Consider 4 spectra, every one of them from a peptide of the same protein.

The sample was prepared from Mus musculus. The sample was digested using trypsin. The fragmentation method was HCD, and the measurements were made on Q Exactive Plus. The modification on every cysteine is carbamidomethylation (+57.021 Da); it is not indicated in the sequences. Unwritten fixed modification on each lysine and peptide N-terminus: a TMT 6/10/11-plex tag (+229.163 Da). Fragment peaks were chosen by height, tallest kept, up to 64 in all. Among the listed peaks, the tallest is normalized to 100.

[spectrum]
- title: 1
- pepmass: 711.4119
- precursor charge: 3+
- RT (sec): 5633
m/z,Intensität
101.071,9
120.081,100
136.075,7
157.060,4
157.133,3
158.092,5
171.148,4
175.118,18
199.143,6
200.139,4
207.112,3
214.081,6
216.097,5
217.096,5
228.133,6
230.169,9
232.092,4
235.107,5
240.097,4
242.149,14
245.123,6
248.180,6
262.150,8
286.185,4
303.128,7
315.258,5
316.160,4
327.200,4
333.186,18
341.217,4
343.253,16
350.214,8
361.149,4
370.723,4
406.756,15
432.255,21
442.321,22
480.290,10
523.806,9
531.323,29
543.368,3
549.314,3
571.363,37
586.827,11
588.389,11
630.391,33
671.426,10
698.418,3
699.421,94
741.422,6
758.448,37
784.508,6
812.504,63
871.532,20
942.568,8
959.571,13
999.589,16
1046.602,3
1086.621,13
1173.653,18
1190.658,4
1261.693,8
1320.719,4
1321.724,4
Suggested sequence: LVEQLFSSGAIQVVVASR (99%)
Explained peaks:
- y1, 175.118
- y2, 262.150
- y3, 333.186
- y4, 432.255
- y5, 531.323
- y6, 630.391
- y7, 758.448
- y8, 871.532
- y9, 942.568
- y10, 999.589
- y11, 1086.621
- y12, 1173.653
- y13, 1320.719
- b1, 343.253
- b2, 442.321
- b3, 571.363
- b4, 699.421
- b5, 812.504
- b6, 959.571
- b7, 1046.602
- b9, 1190.658
- b10, 1261.693
- y1-NH3, 158.092
- y2-NH3, 245.123
- y3-NH3, 316.160
- y7-NH3, 741.422
- y7-H2O++, 370.723
- a1, 315.258
- a3, 543.368
- a4, 671.426
- a5, 784.508
- int VV-CO, 171.148
- int VV, 199.143
- int QV-CO, 200.139
- int FS-CO, 207.112
- int SSG-H2O, 214.081
- int SGA, 216.097
- int FS-H2O, 217.096
- int QV, 228.133
- int SSG, 232.092
- int FS, 235.107
- int QL, 242.149
- int SSGA, 303.128
- int QVV, 327.200
- int IQV, 341.217
- imm(Q), 101.071
- imm(F), 120.081
- cleaved tag, 230.169
- y13 13C, 1321.724

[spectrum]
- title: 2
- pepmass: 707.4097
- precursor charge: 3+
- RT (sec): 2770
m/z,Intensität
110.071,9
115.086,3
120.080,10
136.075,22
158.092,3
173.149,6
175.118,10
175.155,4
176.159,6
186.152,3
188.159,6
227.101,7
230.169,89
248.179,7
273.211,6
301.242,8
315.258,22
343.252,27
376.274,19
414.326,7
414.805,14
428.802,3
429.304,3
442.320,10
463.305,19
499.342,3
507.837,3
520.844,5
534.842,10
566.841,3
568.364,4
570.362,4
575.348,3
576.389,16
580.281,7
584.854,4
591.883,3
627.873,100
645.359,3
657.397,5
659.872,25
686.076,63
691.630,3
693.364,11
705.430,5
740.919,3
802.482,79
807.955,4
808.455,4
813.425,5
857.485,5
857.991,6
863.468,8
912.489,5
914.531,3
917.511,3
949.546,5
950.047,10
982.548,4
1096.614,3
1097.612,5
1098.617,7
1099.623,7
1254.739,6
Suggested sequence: IVGKM[+15.9949]EADPELSK (99%)
Explained peaks:
- y1, 376.274
- y2, 463.305
- y3, 576.389
- y4, 705.430
- y5, 802.482
- y6, 917.511
- b1, 343.252
- b2, 442.320
- b3, 499.342
- b4++, 428.802
- b6++, 566.841
- b8++, 659.872
- b8-CH4SO, 1254.739
- a1, 315.258
- a2, 414.326
- p-CH4SO+++, 686.076
- cleaved tag, 230.169

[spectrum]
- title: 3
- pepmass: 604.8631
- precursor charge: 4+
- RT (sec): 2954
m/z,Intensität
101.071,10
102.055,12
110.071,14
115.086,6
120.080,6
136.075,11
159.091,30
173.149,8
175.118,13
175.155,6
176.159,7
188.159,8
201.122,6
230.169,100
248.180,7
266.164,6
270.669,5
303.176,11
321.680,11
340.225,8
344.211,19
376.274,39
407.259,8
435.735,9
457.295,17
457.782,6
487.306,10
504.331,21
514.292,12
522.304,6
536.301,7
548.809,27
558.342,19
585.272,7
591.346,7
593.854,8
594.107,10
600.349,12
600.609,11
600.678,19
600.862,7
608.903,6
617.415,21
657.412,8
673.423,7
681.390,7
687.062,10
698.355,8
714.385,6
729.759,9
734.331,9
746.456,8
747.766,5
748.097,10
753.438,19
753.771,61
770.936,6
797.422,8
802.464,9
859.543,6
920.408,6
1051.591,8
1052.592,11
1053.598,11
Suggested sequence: NITVREEEKLELQK (99%)
Explained peaks:
- y1, 376.274
- y2, 504.331
- y3, 617.415
- y4, 746.456
- y5, 859.543
- y6++, 608.903
- y7++, 673.423
- y9++, 802.464
- b1, 344.211
- b2, 457.295
- b3, 558.342
- b4, 657.412
- b5++, 407.259
- b7++, 536.301
- b11+++, 600.678
- y2-NH3, 487.306
- b9-NH3++, 770.936
- p-NH3++++, 600.609
- imm(Q), 101.071
- imm(E), 102.055
- cleaved tag, 230.169
- p-NH3++++ 13C, 600.862

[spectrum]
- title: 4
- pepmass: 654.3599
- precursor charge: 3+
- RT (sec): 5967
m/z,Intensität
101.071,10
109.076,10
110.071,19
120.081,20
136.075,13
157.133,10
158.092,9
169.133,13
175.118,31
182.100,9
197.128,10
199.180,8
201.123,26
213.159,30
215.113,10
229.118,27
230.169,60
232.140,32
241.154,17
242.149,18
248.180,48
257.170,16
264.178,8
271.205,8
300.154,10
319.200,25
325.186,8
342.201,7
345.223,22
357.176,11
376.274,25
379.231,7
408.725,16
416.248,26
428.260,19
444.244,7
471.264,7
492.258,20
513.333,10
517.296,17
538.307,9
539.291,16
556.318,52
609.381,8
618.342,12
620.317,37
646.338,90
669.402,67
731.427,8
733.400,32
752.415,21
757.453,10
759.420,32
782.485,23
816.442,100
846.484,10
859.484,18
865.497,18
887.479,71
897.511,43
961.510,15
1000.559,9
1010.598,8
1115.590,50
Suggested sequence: WTELGALDILQM[+15.9949]LGR (99%)
Explained peaks:
- y1, 175.118
- y2, 232.140
- y3, 345.223
- y4, 492.258
- y5, 620.317
- y6, 733.400
- y7, 846.484
- y8, 961.510
- b1, 416.248
- b2, 517.296
- b3, 646.338
- b4, 759.420
- b5, 816.442
- b6, 887.479
- b7, 1000.559
- b8, 1115.590
- y1-NH3, 158.092
- y2-NH3, 215.113
- y4-CH4SO, 428.260
- y5-CH4SO, 556.318
- y6-CH4SO, 669.402
- y7-CH4SO, 782.485
- y8-CH4SO, 897.511
- y9-CH4SO, 1010.598
- a3, 618.342
- a4, 731.427
- a6, 859.484
- int LD-CO, 201.123
- int LD, 229.118
- int LQ, 242.149
- int ELG, 300.154
- int LDI, 342.201
- int GALD, 357.176
- imm(Q), 101.071
- cleaved tag, 230.169

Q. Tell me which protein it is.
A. U5 small nuclear ribonucleoprotein 200 kDa helicase (Snrnp200, Q6P4T2).